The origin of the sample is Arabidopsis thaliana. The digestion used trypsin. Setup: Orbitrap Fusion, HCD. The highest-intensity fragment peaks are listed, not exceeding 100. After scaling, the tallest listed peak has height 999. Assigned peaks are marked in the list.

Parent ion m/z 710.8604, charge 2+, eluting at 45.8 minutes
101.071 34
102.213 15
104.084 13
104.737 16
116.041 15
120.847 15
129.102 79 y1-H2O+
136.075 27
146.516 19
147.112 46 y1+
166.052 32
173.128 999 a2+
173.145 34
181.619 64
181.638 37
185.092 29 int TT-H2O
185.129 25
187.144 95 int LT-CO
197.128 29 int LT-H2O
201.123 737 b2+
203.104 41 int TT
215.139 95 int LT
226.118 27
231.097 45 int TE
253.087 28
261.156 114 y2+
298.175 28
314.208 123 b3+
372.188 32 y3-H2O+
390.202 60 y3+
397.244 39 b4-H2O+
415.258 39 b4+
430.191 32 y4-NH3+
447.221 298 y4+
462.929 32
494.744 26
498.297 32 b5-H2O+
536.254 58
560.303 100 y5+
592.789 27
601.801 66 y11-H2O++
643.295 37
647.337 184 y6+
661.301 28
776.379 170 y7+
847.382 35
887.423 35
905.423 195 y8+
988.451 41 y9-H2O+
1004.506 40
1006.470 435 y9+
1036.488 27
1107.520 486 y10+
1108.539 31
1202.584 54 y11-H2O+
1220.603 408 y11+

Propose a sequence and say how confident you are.
TVLTTEESIGENK (confidence 99%)

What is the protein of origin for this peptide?
Uncharacterized protein (At5g62140, A0A654GDA3), residues 175 to 187 (not unique: other genes encoding it, 3).

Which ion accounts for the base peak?
The ion a2+ accounts for m/z 173.128: the first 2 residues (TV), charge 1+, minus CO.